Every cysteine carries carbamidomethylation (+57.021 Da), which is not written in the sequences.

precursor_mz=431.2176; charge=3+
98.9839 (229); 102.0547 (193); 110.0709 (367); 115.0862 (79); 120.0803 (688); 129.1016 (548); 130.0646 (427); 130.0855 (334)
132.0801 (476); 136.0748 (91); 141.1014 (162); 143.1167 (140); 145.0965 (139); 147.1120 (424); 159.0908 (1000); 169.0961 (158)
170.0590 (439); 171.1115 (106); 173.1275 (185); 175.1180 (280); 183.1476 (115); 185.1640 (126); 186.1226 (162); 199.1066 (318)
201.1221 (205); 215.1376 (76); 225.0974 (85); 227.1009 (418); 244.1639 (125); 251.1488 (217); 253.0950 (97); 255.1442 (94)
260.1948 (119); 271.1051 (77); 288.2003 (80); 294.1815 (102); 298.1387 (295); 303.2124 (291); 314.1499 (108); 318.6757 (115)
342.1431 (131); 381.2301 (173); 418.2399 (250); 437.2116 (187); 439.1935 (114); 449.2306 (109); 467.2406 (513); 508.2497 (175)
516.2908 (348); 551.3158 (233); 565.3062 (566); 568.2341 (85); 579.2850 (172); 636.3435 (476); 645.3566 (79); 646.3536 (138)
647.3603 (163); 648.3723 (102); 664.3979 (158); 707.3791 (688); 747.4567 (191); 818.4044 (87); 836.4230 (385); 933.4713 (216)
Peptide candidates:
1. WTAPEAAFDRK [99%]
Modified residues: none
Backbone bonds with an ion: 8 of 10
From protein: Tyrosine-protein kinase (MEDL_53516, A0A8S3U615)
Protein positions: 400-410
Order not shown by the fragments: W1-A3
What each peak is:
- 102.0547: E immonium
- 120.0803: F immonium
- 129.1016: y1-H2O
- 130.0855: y1-NH3
- 147.1120: y1
- 159.0908: W immonium
- 298.1387: internal-APE
- 303.2124: y2
- 318.6757: y5^2+
- 418.2399: y3
- 467.2406: y8^2+
- 565.3062: y4
- 636.3435: y5
- 707.3791: y6
- 818.4044: y7-H2O
- 836.4230: y7
- 933.4713: y8

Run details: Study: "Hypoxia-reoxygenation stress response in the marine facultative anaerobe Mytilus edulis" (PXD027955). Source species: Mytilus edulis. Recorded for this sample: material: digestive gland mitochondria; extract: phosphoprotein enrichment; treatment: hypoxia-reoxygenation (10 min anoxia, 15 min reoxygenation). The proteins had been digested by trypsin. MS/MS acquired on Q Exactive.